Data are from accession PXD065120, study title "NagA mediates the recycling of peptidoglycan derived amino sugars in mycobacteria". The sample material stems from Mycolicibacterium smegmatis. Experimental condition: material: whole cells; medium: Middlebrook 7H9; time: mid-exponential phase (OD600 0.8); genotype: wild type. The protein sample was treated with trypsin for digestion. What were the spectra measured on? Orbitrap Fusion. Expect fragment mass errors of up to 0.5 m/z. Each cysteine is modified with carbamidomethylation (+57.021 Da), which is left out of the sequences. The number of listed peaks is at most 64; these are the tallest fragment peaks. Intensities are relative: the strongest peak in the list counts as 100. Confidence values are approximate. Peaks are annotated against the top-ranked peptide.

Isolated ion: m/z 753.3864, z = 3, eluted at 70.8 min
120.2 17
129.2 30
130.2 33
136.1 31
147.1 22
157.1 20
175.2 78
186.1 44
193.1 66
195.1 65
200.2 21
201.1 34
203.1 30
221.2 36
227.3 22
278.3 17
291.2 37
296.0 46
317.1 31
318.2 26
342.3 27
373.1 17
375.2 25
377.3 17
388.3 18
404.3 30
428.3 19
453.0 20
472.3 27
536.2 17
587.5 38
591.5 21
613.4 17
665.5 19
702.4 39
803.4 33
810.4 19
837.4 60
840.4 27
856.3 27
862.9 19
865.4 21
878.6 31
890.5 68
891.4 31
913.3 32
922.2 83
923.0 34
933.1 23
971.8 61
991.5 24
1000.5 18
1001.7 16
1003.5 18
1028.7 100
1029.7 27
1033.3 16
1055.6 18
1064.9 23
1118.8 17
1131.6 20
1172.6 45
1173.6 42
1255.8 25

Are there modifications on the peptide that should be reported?
Nope.

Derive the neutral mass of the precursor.
2257.137 Da, calculated as (m/z − 1.00728) × 3.

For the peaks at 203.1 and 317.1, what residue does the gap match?
The spacing comes out at 114.0. That corresponds to asparagine (N), residue mass 114.0.

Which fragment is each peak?
y1+ +R	175.2
y4+ +LIA	472.3
y5+ +D	587.5
y6+ +D	702.4
y7+ +T	803.4
y8+ +S	890.5
y9+ +L	1003.5
y16++	878.6
y17++ +S	922.2
y18++ +V	971.8
y19++ +N	1028.7
b2+ +MA	203.1
b3+ +N	317.1
y1-H2O+	157.1
y3-NH3+	342.3
y8+ iso1	891.4

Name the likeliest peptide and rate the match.
MANVSLRPAAEDLSTDDLIAR, 0.99

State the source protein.
Modulator of DNA gyrase (MSMEG_4464, A0R0P9), residues 377 to 397.